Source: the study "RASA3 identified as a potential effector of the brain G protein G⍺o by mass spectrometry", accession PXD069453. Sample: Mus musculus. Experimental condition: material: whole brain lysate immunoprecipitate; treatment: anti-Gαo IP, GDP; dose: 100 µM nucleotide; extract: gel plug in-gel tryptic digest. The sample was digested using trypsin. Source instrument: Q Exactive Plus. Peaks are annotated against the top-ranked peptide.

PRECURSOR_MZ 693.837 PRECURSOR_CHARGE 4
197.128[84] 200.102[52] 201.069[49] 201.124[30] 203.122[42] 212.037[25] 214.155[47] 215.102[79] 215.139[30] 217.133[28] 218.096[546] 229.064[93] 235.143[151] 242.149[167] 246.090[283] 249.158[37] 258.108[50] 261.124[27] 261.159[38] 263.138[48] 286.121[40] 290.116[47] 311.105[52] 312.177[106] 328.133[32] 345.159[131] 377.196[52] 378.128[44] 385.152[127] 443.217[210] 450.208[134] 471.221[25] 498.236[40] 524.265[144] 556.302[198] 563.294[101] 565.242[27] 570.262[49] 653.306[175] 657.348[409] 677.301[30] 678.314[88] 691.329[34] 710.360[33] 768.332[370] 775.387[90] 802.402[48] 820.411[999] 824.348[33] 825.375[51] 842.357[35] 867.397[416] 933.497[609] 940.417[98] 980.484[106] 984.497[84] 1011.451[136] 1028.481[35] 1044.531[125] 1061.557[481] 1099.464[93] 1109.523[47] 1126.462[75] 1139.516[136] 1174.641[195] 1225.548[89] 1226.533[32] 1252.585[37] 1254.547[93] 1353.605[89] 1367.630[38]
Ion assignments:
- 312.177: y2
- 443.217: y3
- 556.302: y4
- 657.348: y5
- 820.411: y6
- 933.497: y7
- 1061.557: y8
- 1174.641: y9
- 802.402: y13(2+)
- 710.360: y17(3+)
- 246.090: b2
- 345.159: b3
- 1044.531: y8-NH3
- 229.064: b2-NH3
- 328.133: b3-NH3
- 218.096: a2
- 197.128: int TL-H2O
- 200.102: int AQ
- 214.155: int QL-CO
- 215.102: int VD
- 215.139: int TL
- 242.149: int QL
- 261.159: int IF
- 378.128: int FDD
- 450.208: int PSQH
- 563.294: int PSQHI
Interpretation: NMVDPSQHIFDDAQLQIYTLMHR, 99%
Chemical formula: C121H186N34O37S2; Share of listed intensity explained: 59%; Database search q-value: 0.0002; Neutral mass: 2771.319 Da
Probable second peptide in the scan: VYYDETAQEIVDEFAMR [z=3] - b2 263.138, y3 377.196, y4 524.265, y5 653.306, y6 768.332, b7 842.357, y7 867.397, y8 980.484, y9 1109.523